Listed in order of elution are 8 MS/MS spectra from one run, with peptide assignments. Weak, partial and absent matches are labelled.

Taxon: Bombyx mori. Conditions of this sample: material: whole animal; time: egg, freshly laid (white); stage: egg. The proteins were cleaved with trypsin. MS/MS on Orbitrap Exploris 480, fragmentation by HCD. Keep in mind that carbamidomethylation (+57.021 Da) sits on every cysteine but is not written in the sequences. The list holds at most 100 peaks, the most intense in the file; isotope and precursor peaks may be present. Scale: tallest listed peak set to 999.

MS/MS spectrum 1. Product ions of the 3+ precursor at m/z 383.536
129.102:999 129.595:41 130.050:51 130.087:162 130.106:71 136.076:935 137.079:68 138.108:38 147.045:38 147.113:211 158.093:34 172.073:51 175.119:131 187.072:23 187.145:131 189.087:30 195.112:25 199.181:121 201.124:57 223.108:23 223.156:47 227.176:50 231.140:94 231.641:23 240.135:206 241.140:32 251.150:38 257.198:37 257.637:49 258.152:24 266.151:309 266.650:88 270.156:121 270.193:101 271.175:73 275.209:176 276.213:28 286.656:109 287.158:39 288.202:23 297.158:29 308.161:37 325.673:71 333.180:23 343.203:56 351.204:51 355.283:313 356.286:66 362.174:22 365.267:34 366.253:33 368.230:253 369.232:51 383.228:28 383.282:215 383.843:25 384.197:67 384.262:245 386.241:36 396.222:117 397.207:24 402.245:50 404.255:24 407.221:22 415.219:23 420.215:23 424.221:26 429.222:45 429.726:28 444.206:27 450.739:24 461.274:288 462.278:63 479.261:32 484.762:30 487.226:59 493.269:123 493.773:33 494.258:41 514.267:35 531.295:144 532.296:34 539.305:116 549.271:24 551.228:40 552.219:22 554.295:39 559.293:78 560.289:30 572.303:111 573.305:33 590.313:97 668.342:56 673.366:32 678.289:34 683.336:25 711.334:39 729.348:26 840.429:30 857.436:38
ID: ELMGKEGEKK
Certainty: 0.65
Other contenders: other (confidence 0.35)
Explained peaks: y1-H2O+ (129.102); y2-NH3++ (129.595); y1-NH3+ (130.087); y2++ (138.108); y1+ (147.113); y4++ (231.140); y4++ 13C (231.641); y2-H2O+ (257.198); y2+ (275.209); y2+ 13C (276.213); y5-H2O++ (286.656); y5-H2O++ 13C (287.158); y3-H2O+ (386.241); y3+ (404.255); y4+ (461.274); y4+ 13C (462.278); a5+ (531.295); a5+ 13C (532.296); b5+ (559.293); y5-H2O+ (572.303); y5-H2O+ 13C (573.305); y5+ (590.313)

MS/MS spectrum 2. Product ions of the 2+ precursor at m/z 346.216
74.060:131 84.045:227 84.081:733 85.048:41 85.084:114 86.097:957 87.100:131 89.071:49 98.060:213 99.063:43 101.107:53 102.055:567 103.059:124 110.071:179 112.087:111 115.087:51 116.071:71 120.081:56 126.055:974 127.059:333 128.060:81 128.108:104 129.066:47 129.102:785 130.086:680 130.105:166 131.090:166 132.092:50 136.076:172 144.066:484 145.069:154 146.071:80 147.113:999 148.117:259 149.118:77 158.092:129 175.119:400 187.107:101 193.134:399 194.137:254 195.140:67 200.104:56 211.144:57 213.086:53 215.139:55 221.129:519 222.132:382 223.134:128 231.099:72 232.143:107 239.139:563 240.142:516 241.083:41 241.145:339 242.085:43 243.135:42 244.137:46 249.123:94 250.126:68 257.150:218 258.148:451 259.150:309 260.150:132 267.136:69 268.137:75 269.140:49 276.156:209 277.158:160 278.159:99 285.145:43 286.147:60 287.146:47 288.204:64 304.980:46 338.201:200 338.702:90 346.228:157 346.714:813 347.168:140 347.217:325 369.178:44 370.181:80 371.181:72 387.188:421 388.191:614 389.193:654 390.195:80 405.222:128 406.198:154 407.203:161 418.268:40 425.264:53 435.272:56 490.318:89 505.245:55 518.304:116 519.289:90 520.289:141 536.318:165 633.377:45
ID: unidentified

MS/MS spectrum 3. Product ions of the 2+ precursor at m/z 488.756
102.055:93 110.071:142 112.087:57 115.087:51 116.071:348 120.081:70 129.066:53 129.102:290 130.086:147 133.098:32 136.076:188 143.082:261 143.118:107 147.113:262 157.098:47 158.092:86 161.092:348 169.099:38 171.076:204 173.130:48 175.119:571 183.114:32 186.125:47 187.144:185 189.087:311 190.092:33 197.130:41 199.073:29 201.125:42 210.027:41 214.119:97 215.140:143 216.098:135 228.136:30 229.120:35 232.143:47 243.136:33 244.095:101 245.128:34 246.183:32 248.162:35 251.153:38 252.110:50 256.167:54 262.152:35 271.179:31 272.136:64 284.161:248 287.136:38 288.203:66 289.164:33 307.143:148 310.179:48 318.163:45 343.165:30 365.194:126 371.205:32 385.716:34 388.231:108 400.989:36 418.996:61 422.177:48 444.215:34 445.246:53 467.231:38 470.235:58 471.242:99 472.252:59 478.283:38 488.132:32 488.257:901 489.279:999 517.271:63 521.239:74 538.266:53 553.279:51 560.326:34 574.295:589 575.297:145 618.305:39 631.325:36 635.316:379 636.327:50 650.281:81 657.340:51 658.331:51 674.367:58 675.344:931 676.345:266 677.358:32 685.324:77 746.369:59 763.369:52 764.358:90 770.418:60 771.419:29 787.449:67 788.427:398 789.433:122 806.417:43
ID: STLTGEVNR
Certainty: 0.99
Monoisotopic mass: 975.4985 Da; Share of listed intensity explained: 42%; Bond coverage: 7 of 8; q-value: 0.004; Residues the ladder does not order: S1-T2
Explained peaks: E immonium (102.055); R-NH3 immonium (112.087); y1-NH3+ (158.092); a2+ (161.092); b2-H2O+ (171.076); y1+ (175.119); int(TL-CO) (187.144); b2+ (189.087); b2+ 13C (190.092); int(TL-H2O) (197.130); int(EV-CO) (201.125); int(TL) (215.140); int(EV) (229.120); y2-NH3+ (272.136); b3-H2O+ (284.161); y2+ (289.164); y3-NH3+ (371.205); y7-H2O++ (385.716); y3+ (388.231); y4+ (517.271); y5+ (574.295); y5+ 13C (575.297); y6+ (675.344); y6+ 13C (676.345); y7-H2O+ (770.418); y7-H2O+ 13C (771.419); y7+ (788.427); y7+ 13C (789.433)
Another precursor seems to contribute: GGVEPAYER/2 at m/z 489.24, with b3+ (214.119); b4+ (343.165); y4+ (538.266); y5+ (635.316); y6+ (764.358)

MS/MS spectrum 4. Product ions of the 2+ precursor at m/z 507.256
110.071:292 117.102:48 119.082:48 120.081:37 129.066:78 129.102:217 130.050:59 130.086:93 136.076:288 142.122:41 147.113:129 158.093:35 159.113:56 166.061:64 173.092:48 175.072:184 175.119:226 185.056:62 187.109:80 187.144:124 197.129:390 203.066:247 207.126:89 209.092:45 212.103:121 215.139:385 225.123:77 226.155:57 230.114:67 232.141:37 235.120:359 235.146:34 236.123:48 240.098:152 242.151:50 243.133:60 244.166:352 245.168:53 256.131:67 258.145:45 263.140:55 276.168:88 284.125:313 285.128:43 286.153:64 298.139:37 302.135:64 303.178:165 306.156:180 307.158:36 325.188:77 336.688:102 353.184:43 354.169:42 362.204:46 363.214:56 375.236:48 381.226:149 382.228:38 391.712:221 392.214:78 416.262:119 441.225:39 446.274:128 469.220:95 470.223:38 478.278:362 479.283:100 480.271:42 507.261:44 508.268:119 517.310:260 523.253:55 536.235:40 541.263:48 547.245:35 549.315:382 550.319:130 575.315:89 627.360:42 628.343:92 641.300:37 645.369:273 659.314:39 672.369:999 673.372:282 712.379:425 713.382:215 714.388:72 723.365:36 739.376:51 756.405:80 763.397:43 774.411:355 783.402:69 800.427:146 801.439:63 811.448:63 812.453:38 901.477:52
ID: ATEHEASLR
Certainty: 0.70
Other contenders: other (confidence 0.30)
Explained peaks: H immonium (110.071); y1-NH3+ (158.093); b2+ (173.092); y1+ (175.119); b3-H2O+ (284.125); b3-H2O+ 13C (285.128); b3+ (302.135); y3+ (375.236); y4+ (446.274); y5+ (575.315); y6+ (712.379); y6+ 13C (713.382); y6+ 13C2 (714.388)

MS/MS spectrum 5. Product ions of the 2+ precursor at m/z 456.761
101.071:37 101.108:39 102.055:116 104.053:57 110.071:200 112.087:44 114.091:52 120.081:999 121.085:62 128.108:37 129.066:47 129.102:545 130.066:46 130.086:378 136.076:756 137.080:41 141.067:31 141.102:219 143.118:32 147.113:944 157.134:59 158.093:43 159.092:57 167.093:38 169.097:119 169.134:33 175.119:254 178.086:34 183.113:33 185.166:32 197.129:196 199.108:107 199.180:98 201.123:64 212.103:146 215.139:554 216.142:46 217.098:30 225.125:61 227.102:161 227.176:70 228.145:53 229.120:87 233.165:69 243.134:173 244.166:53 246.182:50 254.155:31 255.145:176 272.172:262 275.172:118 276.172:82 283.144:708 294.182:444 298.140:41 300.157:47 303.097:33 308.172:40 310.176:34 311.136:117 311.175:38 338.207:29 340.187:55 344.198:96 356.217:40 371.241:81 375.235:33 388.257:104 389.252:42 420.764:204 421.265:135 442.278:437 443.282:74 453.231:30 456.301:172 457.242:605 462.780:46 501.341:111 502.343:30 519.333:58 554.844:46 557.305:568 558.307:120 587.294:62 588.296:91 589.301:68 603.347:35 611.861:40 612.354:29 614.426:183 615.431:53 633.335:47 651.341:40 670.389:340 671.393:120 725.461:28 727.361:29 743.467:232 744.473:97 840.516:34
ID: ELLDAVPR
Certainty: 0.95
Monoisotopic mass: 911.5076 Da; Share of listed intensity explained: 25%; Bond coverage: 6 of 7; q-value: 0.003; Residues the ladder does not order: E1-L2
Explained peaks: a1+ (102.055); R-NH3 immonium (112.087); y1-NH3+ (158.093); y1+ (175.119); a2+ (215.139); a2+ 13C (216.142); b2-H2O+ (225.125); b2+ (243.134); y2-NH3+ (255.145); y2+ (272.172); int(LDA) (300.157); b3-H2O+ (338.207); b3+ (356.217); y3+ (371.241); y4+ (442.278); y4+ 13C (443.282); b4-H2O+ (453.231); y5+ (557.305); y5+ 13C (558.307); y6+ (670.389); y6+ 13C (671.393)

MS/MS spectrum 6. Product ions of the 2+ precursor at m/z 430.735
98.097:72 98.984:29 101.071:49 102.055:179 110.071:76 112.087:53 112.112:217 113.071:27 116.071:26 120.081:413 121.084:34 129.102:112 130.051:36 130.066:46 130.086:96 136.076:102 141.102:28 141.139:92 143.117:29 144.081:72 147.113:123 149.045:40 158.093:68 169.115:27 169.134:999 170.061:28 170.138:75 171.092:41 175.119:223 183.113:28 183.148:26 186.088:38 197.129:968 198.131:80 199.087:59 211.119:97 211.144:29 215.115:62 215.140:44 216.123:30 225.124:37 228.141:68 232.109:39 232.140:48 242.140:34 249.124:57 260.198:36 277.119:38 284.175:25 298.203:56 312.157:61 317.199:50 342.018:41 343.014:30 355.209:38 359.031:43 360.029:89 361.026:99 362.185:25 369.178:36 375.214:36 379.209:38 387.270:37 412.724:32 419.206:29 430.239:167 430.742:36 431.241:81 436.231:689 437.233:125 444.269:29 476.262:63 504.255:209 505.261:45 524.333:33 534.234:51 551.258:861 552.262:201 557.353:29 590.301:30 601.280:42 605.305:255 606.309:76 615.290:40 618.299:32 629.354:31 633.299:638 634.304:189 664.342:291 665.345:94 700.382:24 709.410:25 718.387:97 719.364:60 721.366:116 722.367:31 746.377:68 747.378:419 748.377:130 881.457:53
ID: not identified

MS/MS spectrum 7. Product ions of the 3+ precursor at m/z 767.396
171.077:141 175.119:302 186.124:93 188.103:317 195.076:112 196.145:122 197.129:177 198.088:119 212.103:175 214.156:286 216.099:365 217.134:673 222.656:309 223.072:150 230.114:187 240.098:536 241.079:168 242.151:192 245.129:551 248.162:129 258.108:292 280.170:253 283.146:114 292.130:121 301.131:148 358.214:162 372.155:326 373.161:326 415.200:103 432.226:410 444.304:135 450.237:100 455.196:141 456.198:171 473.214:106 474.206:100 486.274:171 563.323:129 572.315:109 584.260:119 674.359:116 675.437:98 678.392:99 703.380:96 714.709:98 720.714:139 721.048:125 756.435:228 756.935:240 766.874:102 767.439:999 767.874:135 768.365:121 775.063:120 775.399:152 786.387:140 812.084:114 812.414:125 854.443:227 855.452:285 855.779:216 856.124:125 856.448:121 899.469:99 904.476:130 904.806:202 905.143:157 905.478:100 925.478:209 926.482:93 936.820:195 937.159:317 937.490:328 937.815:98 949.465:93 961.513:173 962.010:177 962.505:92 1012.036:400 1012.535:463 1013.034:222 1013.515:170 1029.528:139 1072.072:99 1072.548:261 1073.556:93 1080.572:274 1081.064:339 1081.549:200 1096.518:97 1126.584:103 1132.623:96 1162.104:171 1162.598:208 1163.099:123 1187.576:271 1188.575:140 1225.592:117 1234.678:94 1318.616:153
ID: unassigned

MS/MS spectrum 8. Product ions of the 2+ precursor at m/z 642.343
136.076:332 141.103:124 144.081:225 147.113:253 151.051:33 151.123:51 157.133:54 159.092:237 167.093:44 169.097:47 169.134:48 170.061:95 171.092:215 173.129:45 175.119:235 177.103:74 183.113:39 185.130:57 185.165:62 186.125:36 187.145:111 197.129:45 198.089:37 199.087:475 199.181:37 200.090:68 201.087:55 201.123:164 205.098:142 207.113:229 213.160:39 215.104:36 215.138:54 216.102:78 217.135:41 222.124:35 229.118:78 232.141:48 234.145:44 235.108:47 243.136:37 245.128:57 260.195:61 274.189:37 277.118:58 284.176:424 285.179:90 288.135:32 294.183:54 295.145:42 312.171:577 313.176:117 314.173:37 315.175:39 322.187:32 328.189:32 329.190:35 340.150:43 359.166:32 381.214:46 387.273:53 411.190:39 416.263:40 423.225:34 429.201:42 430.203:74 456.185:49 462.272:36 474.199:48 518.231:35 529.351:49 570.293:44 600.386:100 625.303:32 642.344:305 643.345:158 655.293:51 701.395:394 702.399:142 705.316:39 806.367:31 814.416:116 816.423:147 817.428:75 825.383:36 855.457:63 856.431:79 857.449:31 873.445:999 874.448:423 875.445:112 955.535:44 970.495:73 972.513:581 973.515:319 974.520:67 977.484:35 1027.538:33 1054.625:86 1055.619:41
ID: unknown